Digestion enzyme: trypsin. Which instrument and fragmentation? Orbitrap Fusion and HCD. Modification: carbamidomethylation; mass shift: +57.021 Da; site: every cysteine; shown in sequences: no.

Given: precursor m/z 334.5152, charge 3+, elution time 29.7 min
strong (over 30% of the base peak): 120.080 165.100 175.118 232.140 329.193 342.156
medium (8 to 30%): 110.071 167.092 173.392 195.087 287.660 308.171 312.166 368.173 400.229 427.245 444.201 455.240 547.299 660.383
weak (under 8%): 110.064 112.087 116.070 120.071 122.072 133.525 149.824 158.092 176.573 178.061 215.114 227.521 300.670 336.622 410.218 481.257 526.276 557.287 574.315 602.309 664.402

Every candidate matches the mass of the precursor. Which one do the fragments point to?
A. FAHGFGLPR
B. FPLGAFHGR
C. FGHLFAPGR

Select C (FGHLFAPGR).

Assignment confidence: almost certain
Peak assignments: 110.071: imm(H); 112.087: imm(R-NH3); 120.080: imm(F); 158.092: y1-NH3+; 165.100: y3++; 167.092: internal GH-CO; 175.118: y1+; 195.087: internal GH; 215.114: y2-NH3+; 232.140: y2+; 308.171: internal GHL; 312.166: y3-NH3+; 329.193: y3+; 342.156: b3+; 400.229: y4+; 427.245: a4+; 455.240: b4+; 547.299: y5+; 574.315: a5+; 602.309: b5+; 660.383: y6+